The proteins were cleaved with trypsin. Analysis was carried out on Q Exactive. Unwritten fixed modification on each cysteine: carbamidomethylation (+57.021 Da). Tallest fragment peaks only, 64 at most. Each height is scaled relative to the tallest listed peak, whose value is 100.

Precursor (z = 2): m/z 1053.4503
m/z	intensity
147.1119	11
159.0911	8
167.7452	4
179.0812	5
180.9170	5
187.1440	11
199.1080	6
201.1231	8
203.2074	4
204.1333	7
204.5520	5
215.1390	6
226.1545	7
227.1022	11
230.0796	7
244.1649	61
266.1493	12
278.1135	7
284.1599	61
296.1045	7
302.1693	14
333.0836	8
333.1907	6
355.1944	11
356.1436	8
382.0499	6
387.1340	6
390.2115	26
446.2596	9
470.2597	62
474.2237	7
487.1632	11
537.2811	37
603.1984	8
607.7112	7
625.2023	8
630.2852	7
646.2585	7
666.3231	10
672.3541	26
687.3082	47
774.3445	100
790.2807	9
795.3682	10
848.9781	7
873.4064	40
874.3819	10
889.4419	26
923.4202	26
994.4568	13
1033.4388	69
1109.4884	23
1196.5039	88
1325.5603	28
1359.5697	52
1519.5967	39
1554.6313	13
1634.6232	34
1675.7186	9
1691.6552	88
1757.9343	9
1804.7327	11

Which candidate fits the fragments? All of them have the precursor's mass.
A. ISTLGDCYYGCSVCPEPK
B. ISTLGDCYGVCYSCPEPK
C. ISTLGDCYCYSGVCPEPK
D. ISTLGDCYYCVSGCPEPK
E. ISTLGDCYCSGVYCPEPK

D - ISTLGDCYYCVSGCPEPK.

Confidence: 99%
Peak identities:
- 147.1119: y1
- 187.1440: internal TL-CO
- 199.1080: internal PE-CO
- 201.1231: b2
- 215.1390: internal TL
- 226.1545: y2-H2O
- 227.1022: internal PE
- 244.1649: y2
- 284.1599: b3-H2O
- 302.1693: b3
- 333.0836: internal GDC
- 355.1944: y3-H2O
- 387.1340: internal CPE
- 470.2597: y4
- 487.1632: internal CYY
- 630.2852: y5
- 687.3082: y6
- 774.3445: y7
- 873.4064: y8
- 1033.4388: y9
- 1196.5039: y10
- 1359.5697: y11
- 1519.5967: y12
- 1634.6232: y13
- 1691.6552: y14
- 1804.7327: y15